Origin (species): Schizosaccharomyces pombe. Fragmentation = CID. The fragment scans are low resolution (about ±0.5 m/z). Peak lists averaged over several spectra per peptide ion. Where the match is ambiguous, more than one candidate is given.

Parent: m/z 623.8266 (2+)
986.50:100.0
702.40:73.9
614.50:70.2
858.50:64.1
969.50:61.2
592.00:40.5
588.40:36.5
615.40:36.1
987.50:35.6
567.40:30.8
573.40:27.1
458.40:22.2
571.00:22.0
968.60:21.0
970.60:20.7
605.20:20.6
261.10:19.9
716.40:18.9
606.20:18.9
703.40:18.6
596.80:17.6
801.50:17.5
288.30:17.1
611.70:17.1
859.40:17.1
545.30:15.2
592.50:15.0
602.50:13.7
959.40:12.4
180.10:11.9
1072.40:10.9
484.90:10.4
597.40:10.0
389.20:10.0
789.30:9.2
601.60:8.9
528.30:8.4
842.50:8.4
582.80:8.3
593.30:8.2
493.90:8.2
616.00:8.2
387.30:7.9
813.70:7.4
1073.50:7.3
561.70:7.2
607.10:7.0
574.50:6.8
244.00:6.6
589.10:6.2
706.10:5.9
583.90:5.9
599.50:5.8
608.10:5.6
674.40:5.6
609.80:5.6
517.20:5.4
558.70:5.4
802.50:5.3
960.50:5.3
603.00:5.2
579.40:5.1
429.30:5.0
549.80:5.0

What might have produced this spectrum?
{"IM(+15.99)QGVEDAVIR": "very high, 99%"}

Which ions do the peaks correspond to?
288.30 y2, 387.30 y3, 458.40 y4, 573.40 y5, 702.40 y6, 801.50 y7, 858.50 y8, 986.50 y9, 493.90 y9^2, 567.40 y10^2, 261.10 b2, 389.20 b3, 545.30 b5, 674.40 b6, 789.30 b7, 959.40 b9, 968.60 y9-H2O, 969.50 y9-NH3, 484.90 y9-H2O^2, 429.30 b4-NH3, 528.30 b5-NH3, 842.50 b8-H2O, 614.50 p-H2O^2, 574.50 y5+i, 703.40 y6+i, 802.50 y7+i, 859.40 y8+i, 960.50 b9+i, 970.60 y9-NH3+i, 987.50 y9+i

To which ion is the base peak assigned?
m/z 986.50 = y9; the last 9 residues (QGVEDAVIR), charge 1+.

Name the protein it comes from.
Probable T-complex protein 1 subunit theta (cct8, P78921), residues 20 to 30.

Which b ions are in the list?
b2, b3, b5, b6, b7 and b9.